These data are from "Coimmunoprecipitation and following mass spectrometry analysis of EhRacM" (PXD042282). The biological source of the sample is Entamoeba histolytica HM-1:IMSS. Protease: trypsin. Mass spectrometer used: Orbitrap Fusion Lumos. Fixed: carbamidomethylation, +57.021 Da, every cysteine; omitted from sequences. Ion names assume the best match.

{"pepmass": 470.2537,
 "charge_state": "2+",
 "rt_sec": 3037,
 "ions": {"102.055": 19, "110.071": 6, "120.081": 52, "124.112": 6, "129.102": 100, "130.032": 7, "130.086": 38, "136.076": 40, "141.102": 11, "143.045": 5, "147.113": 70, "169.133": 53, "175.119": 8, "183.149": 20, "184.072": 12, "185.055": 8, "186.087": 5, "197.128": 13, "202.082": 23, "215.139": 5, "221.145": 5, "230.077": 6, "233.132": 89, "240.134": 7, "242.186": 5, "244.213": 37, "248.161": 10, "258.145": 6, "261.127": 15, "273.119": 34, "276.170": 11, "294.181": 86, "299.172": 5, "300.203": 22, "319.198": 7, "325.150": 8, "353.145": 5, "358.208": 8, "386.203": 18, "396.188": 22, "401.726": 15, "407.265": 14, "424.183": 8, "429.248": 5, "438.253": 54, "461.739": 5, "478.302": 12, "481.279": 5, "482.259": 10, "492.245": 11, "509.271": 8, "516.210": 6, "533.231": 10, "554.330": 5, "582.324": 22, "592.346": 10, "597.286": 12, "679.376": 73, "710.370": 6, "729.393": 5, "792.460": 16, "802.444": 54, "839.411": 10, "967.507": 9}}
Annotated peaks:
* 147.113 = y1 +K
* 294.181 = y2 +F
* 407.265 = y3 +I
* 478.302 = y4 +A
* 592.346 = y5 +N
* 679.376 = y6 +S
* 792.460 = y7 +L
* 261.127 = b2 +M[Oxidation]L
* 129.102 = y1-18
* 130.086 = y1-17
* 276.170 = y2-18
* 197.128 = b2-64
* 516.210 = b5-17
* 582.324 = b6-64
* 729.393 = b7-64
* 233.132 = a2
* 438.253 = parent-64(2+)
* 461.739 = parent-17(2+)
* 273.119 = internal SNA
* 299.172 = internal NAI
* 386.203 = internal LSNA
* 120.081 = immonium F
Rank 1: M[Oxidation]LSNAIFK
Estimated confidence: 0.99
Molecular formula: C42H70N10O12S
Mass error: +3.5 ppm
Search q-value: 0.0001
Measured neutral mass: 938.493 Da
Residues whose order the peaks leave open: none
Likely co-fragmented peptide: NDPIKELDYATK, charge 3, m/z 469.58; its peaks: b2 230.077, y2 248.161, y3 319.198, y4 482.259, y5 597.286, y6 710.370, y7 839.411, y8 967.507